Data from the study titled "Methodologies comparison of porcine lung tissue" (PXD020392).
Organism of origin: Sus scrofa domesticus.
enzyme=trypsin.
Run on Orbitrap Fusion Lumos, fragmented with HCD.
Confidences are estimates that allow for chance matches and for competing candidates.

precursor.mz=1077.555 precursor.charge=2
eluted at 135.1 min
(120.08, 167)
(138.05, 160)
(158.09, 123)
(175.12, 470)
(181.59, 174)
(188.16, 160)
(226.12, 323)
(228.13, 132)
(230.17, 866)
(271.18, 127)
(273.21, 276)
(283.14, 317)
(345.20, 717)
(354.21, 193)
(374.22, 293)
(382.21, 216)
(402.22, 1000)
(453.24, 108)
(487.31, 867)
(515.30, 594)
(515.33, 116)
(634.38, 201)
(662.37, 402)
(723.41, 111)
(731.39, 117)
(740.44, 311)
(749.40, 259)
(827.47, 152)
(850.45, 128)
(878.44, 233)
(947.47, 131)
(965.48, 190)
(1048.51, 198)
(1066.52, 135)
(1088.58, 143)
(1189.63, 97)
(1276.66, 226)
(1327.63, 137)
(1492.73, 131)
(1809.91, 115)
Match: (+229.16)-DGIFSESTFNSPQGVAIR
Estimated confidence: 0.99
Molecular formula: C92[13C]4H149N24[15N]O31
Monoisotopic mass: 2153.0956 Da
Matched intensity: 91%
Peak labels:
  120.08 imm(F)
  158.09 y1-NH3
  175.12 y1
  226.12 int(PQ)
  228.13 int(GVA)
  230.17 intact tag
  271.18 y2-NH3
  283.14 int(PQG)
  345.20 b1
  374.22 a2
  382.21 int(PQGV)
  402.22 b2
  453.24 int(PQGVA)
  487.31 a3
  515.30 b3
  515.33 y5
  634.38 a4
  662.37 b4
  723.41 y7-NH3
  731.39 b5-H2O
  740.44 y7
  749.40 b5
  827.47 y8
  850.45 a6
  878.44 b6
  947.47 b7-H2O
  965.48 b7
  1048.51 b8-H2O
  1066.52 b8
  1088.58 y10
  1189.63 y11
  1276.66 y12
  1327.63 b10
  1492.73 y14
  1809.91 y17